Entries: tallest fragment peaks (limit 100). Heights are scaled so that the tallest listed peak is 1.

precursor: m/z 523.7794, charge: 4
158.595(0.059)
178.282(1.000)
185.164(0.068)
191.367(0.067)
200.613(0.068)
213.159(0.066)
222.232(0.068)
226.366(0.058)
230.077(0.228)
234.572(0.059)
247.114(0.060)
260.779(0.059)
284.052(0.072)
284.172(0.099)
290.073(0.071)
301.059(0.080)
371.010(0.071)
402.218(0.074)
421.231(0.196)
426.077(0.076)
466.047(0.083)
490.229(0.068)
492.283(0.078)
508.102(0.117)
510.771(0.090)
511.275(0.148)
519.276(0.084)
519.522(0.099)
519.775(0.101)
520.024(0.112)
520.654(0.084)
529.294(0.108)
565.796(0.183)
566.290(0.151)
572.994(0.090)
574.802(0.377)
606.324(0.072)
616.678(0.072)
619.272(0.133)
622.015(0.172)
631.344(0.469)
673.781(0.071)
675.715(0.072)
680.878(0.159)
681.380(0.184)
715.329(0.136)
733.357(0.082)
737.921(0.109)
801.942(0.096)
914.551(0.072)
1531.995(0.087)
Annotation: y2 at 284.17; y8++ at 510.77; y9++ at 574.80; y10++ at 631.34; y10+++ at 421.23; y11++ at 680.88; y13++ at 801.94; b2 at 230.08; b4 at 490.23; b5 at 619.27; y9-H2O++ at 565.80; y9-NH3++ at 566.29; b6-NH3 at 715.33; parent-H2O++++ at 519.28; parent-NH3++++ at 519.52; parent-NH3++++ M+1 at 519.78; parent-NH3++++ M+2 at 520.02; y11++ M+1 at 681.38
Call: DNFLELVLQSYVHHIHK [secure]
Modified residues: none | Elemental formula: C97H146N26O26 | Calculated monoisotopic mass: 2091.0902 Da | Intensity explained: 45% | Backbone bonds with an ion: 8 of 16 | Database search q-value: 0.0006 | Protein match: Uncharacterized protein YppE (yppE, P50833) | Residues: 80-96 | Organism: Bacillus subtilis | Order not fixed by the main ion series: D1-N2, F3-L4, S10-I15, H16-K17

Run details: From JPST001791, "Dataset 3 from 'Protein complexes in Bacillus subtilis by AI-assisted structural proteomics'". The analysed material came from Bacillus subtilis subsp. subtilis str. 168. Experimental condition: strain: 168; material: cells, soluble proteome; treatment: in-cell crosslinking with DSSO; extract: crosslinked peptides enriched by cation exchange and size exclusion chromatography. Protein digestion was performed with trypsin. Spectra from Orbitrap Fusion Lumos.